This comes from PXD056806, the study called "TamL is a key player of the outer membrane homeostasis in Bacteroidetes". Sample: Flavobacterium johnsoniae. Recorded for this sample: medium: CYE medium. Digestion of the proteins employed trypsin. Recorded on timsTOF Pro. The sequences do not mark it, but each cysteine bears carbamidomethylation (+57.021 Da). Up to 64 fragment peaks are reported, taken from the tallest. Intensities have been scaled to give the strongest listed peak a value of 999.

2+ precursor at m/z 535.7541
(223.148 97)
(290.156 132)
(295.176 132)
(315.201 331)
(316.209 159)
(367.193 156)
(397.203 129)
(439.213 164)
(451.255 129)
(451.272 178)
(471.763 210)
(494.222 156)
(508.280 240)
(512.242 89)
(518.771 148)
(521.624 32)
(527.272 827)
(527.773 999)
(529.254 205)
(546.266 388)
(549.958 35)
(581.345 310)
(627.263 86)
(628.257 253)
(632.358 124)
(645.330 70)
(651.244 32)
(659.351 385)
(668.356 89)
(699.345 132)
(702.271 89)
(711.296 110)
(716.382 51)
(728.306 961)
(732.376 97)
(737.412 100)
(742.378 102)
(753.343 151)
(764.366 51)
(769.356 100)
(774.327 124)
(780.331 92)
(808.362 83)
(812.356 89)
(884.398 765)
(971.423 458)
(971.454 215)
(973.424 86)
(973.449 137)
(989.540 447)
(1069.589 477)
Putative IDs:
1) VSGVTN(deam)DYSK [0.98]
Modifications: deamidation on N6 | Chemical formula: C45H71N11O19 | Monoisotopic mass: 1069.4928 Da | Backbone bonds with an ion: 6 of 9 | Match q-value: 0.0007 | Protein match: Malate dehydrogenase (mdh, A5FHP3) | Precursor neutral mass: 1069.494 Da
Fragment matches:
728.306	y(6)
884.398	y(8)
971.423	y(9)
494.222	y(4)-H2O
397.203	y(3)
711.296	y(6)-NH3
512.242	y(4)
627.263	y(5)